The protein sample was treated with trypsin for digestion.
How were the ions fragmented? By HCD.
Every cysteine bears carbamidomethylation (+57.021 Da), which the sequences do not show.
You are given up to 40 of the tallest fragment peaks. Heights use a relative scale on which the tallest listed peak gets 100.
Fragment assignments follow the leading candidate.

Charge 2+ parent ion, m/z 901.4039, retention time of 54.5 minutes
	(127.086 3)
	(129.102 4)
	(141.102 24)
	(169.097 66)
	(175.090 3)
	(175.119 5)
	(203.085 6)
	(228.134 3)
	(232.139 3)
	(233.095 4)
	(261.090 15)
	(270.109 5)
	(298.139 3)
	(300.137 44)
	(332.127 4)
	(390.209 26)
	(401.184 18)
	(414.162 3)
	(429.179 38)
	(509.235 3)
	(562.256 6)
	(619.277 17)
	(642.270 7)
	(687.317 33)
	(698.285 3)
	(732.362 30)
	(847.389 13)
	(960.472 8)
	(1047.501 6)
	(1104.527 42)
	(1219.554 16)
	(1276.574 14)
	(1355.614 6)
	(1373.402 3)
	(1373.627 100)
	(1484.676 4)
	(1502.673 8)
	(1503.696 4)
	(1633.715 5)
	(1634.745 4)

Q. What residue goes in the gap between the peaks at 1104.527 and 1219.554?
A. The peaks are 115.027 apart, matching asparagine (N) with deamidation with residue mass 115.027.

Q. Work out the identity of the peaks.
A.
mz,ion
175.12,y(1)+
232.14,y(2)+
390.21,y(4)+
562.26,y(6)+
619.28,y(7)+
732.36,y(8)+
847.39,y(9)+
960.47,y(10)+
1047.50,y(11)+
1104.53,y(12)+
1219.55,y(13)+
1276.57,y(14)+
1373.63,y(15)+
687.32,y(15)++
1502.67,y(16)+
1633.72,y(17)+
169.10,b(2)+
300.14,b(3)+
429.18,b(4)+
698.29,b(7)+
1355.61,y(15)-H2O+
141.10,a(2)+
401.18,a(4)+
175.09,internal-AM-CO
203.09,internal-AM
228.13,internal-LGG
233.10,internal-ME-CO
261.09,internal-ME
270.11,internal-PGN[+0.9840]
332.13,internal-AME
414.16,internal-PGN[+0.9840]GS

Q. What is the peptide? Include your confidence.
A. PAMEPGN[+0.9840]GSLDLGGDSAGR - 99%

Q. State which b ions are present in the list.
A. b2, b3, b4 and b7.

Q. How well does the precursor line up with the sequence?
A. The m/z calculates to 901.4047, so the error is -0.9 ppm.

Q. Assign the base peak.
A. At m/z 1373.627 the ion is y(15)+, which denotes the last 15 residues (PGNGSLDLGGDSAGR), charge 1+.

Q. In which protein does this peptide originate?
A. Heterogeneous nuclear ribonucleoprotein U (HNRNPU, Q00839), residues 51 to 69.